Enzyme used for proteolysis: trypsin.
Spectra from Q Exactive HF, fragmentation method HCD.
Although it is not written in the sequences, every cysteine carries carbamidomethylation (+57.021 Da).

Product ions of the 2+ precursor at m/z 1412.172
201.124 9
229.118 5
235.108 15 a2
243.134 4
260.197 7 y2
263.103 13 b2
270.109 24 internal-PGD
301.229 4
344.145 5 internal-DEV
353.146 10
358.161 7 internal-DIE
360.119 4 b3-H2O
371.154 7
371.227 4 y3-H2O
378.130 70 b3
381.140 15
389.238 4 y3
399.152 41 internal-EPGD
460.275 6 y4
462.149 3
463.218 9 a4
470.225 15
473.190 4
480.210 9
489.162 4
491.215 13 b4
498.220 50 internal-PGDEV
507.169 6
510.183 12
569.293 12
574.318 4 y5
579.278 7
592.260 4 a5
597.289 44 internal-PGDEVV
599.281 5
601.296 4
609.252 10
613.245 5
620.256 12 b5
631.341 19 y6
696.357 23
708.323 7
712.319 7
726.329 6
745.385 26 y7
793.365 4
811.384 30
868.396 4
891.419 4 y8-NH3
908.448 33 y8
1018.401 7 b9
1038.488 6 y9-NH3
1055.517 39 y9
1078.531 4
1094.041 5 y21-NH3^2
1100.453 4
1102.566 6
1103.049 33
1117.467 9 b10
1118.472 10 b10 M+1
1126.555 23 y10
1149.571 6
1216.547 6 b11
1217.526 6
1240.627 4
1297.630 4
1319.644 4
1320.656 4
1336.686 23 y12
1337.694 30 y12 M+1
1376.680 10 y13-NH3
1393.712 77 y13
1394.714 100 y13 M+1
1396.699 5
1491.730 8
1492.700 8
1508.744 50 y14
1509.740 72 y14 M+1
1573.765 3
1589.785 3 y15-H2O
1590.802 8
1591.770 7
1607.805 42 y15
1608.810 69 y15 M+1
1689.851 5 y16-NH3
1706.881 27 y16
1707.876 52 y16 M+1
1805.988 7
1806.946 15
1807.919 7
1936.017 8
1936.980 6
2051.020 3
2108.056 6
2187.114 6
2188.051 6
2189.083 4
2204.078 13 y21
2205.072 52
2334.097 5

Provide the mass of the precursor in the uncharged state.
The neutral mass is 2822.329 Da, from (m/z − 1.00728) × 2.

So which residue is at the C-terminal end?
That is lysine (K).

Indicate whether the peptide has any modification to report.
No, nothing to report.

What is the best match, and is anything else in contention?
DFDIEPGDEVVVDGPLAFYNGNAELK [high, 99%]

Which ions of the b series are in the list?
b2, b3, b4, b5, b9, b10 and b11.

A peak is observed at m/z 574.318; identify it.
At m/z 574.318 the ion is y5, which denotes the last 5 residues (NAELK), charge 1+.

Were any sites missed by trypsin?
No missed sites.

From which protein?
Nucleic acid-binding domain protein (PBR_2165, D8DWT7), residues 175 to 200.